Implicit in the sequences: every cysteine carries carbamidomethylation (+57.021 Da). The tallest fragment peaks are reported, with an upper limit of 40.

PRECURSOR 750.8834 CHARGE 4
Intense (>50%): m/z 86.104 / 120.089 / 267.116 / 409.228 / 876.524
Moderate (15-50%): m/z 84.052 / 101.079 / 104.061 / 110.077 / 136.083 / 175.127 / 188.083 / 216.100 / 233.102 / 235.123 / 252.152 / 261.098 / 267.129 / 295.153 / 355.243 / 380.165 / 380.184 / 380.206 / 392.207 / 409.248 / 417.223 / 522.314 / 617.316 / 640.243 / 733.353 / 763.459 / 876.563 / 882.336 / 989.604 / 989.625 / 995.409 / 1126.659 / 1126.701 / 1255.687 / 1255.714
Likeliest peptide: MEQNHQNLQSQFFIEHILQILPHR, about even / [Acetyl]-M[Oxidation]EPSHQNLQSQFFIEHILQILPHR, about even
Another sequence also explains some of the peaks.
Precursor neutral mass: 2999.504 Da
Ion assignments (best match):
y_2-NH3	295.15
internal-QNH	380.17
y_3-NH3	392.21
y_3	409.23
y_4	522.31
b_5	640.24
y_6	763.46
y_7	876.52
b_7	882.34
y_8	989.63
y_9	1126.70
y_10	1255.71

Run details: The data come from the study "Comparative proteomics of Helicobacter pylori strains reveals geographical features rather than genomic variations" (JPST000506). The sample: organism: Helicobacter pylori. The digesting enzyme was trypsin.